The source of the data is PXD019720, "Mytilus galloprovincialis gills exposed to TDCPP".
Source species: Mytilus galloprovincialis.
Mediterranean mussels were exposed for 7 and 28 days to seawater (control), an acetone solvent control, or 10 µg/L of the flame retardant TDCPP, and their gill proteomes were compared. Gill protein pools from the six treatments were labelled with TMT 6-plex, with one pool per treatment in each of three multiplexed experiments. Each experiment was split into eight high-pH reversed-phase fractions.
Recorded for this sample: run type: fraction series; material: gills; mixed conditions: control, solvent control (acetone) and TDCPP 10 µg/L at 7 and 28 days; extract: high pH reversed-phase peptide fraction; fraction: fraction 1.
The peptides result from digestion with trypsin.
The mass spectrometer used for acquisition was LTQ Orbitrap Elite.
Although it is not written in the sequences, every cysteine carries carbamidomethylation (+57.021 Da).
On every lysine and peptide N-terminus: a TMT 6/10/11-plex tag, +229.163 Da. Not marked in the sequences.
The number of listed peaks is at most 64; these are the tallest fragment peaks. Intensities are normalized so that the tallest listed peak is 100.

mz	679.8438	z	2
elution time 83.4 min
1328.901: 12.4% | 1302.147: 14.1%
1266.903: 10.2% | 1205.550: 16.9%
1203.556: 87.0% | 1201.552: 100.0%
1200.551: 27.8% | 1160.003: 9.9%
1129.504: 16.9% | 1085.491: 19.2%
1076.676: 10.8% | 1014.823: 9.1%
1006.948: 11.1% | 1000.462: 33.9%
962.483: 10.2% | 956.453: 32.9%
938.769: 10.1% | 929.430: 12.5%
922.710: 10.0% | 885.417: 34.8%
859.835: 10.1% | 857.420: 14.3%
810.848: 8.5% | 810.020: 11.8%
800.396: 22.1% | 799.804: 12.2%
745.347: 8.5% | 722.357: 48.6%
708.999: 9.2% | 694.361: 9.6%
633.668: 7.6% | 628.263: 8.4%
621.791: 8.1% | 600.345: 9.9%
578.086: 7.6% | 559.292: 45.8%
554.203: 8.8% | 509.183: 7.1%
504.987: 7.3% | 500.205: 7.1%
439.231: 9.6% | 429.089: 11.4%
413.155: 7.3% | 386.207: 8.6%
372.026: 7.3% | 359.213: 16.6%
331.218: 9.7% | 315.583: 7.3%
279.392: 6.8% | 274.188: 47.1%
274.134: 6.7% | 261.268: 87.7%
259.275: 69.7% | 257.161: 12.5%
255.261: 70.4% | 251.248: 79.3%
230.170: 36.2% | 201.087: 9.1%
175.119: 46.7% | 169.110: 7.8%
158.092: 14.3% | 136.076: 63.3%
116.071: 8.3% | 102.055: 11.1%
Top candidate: EAEYYAEVR
Estimated confidence: confident, 99%
Modifications: only the fixed ones
Monoisotopic mass: 1357.6717 Da
Bond coverage: 8 of 8
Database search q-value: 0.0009
Order not fixed by the main ion series: none
Peak annotations: 136.076 Y immonium; 722.357 b4; 274.188 y2; 175.119 y1; 559.292 b3; 230.170 intact tag; 885.417 b5; 1000.462 y8; 956.453 b6; 800.396 y6; 1085.491 b7; 359.213 b1; 158.092 y1-NH3; 857.420 a5; 929.430 y7; 257.161 y2-NH3; 102.055 E immonium; 331.218 a1; 694.361 a4; 386.207 y3-NH3